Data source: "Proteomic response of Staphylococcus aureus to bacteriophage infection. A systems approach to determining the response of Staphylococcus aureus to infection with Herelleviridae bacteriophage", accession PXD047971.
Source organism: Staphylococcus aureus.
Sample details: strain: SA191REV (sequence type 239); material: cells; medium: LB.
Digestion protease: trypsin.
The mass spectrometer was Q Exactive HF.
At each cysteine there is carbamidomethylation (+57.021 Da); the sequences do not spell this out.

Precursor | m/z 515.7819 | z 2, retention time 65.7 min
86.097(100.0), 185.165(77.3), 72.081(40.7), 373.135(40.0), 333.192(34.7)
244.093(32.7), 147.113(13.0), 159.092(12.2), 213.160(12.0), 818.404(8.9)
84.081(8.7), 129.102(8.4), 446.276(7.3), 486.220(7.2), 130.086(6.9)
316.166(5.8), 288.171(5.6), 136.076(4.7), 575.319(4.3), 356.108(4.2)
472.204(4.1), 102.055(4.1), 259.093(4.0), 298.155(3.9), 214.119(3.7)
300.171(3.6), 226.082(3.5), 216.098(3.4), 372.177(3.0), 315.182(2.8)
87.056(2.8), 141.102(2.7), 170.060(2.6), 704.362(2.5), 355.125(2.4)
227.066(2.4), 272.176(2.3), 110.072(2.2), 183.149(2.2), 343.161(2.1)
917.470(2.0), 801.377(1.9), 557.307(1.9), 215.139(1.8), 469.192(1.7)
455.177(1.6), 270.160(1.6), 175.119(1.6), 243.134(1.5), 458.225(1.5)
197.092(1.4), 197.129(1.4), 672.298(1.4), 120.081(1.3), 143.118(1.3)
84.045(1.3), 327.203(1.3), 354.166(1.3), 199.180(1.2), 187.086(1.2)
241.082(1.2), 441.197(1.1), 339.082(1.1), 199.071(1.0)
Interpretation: LVNEEIWK [firm, 99%]
Modifications: none
Elemental formula: C48H75N11O14
Monoisotopic mass: 1029.5495 Da
Share of listed intensity explained: 90%
Protein match: Alanine--tRNA ligase (alaS, P67010)
Location: 616-623
Organism: Staphylococcus aureus
Measured neutral mass: 1029.549 Da
Assigned peaks:
86.097(100.0) <imm. L/I>, 185.165(77.3) <a2>, 72.081(40.7) <imm. V>, 373.135(40.0) <internal NEE>, 333.192(34.7) <y2>
244.093(32.7) <internal NE>, 147.113(13.0) <y1>, 159.092(12.2) <imm. W>, 213.160(12.0) <b2>, 818.404(8.9) <y6>
84.081(8.7) <imm. K-NH3>, 129.102(8.4) <y1-H2O>, 446.276(7.3) <y3>, 486.220(7.2) <internal NEEI>, 130.086(6.9) <y1-NH3>
316.166(5.8) <y2-NH3>, 288.171(5.6) <?>, 136.076(4.7) <?>, 575.319(4.3) <y4>, 356.108(4.2) <?>
472.204(4.1) <internal VNEE>, 102.055(4.1) <imm. E>, 259.093(4.0) <internal EE>, 298.155(3.9) <?>, 214.119(3.7) <internal VN>
300.171(3.6) <internal IW>, 226.082(3.5) <internal NE-H2O>, 216.098(3.4) <internal NE-CO>, 372.177(3.0) <internal EEI>, 315.182(2.8) <y2-H2O>
87.056(2.8) <imm. N>, 141.102(2.7) <?>, 170.060(2.6) <?>, 704.362(2.5) <y5>, 355.125(2.4) <internal NEE-H2O>
227.066(2.4) <?>, 272.176(2.3) <internal IW-CO>, 110.072(2.2) <?>, 183.149(2.2) <?>, 343.161(2.1) <internal VNE>
917.470(2.0) <y7>, 801.377(1.9) <y6-NH3>, 557.307(1.9) <y4-H2O>, 215.139(1.8) <internal EI-CO>, 469.192(1.7) <?>
455.177(1.6) <?>, 270.160(1.6) <?>, 175.119(1.6) <?>, 243.134(1.5) <internal EI>, 458.225(1.5) <?>
197.092(1.4) <?>, 197.129(1.4) <?>, 672.298(1.4) <?>, 120.081(1.3) <?>, 143.118(1.3) <?>
84.045(1.3) <imm. E-H2O>, 327.203(1.3) <b3>, 354.166(1.3) <internal EEI-H2O>, 199.180(1.2) <?>, 187.086(1.2) <?>
241.082(1.2) <internal EE-H2O>, 441.197(1.1) <?>, 339.082(1.1) <?>, 199.071(1.0) <?>